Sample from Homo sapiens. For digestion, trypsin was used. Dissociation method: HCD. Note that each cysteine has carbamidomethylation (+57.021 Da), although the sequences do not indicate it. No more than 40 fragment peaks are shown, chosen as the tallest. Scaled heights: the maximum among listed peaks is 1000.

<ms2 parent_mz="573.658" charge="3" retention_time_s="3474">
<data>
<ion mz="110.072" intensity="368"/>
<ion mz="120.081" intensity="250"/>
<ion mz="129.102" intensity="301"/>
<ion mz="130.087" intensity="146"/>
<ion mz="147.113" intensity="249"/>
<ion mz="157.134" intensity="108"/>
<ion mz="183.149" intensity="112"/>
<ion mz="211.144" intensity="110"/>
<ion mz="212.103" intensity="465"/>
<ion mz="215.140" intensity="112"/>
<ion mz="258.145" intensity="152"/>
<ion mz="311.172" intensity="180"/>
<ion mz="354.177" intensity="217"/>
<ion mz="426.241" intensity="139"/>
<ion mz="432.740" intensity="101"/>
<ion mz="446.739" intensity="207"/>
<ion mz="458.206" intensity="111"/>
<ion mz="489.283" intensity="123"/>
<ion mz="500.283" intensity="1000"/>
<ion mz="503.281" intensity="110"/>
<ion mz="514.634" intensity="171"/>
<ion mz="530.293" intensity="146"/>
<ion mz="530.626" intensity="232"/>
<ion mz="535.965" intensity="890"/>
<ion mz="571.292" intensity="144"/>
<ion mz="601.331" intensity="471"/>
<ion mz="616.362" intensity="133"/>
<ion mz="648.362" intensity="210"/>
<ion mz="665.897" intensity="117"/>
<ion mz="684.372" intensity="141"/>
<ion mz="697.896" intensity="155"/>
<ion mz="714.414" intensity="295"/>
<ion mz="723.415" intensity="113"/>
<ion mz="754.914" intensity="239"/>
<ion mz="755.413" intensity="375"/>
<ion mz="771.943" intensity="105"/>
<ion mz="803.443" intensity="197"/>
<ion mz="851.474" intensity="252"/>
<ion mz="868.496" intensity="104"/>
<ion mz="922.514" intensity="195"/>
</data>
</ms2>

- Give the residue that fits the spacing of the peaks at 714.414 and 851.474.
  A difference of 137.060 is observed; it matches histidine (H), residue mass 137.059.

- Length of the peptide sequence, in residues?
  The peptide has 16 residues.

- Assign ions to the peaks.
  {"110.072": "H immonium", "129.102": "y1-18", "130.087": "y1-17", "147.113": "y1", "183.149": "a2", "211.144": "b2", "212.103": "int(PN)", "215.140": "int(LT)", "258.145": "y2-17", "311.172": "int(PNV)", "354.177": "int(PGAQ)", "426.241": "y8^2", "458.206": "int(PNVM[+15.9949])", "500.283": "y5", "503.281": "b9^2", "535.965": "y15^3", "571.292": "b5", "601.331": "y6", "616.362": "y12-64^2", "648.362": "y12^2", "665.897": "y13-64^2", "684.372": "b6", "697.896": "y13^2", "714.414": "y7", "754.914": "y14^2", "755.413": "y14^2 M+1", "803.443": "y15^2", "851.474": "y8", "868.496": "b8", "922.514": "y9"}

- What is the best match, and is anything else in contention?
  IPNVM[+15.9949]LLAHLTPGAQK (0.99)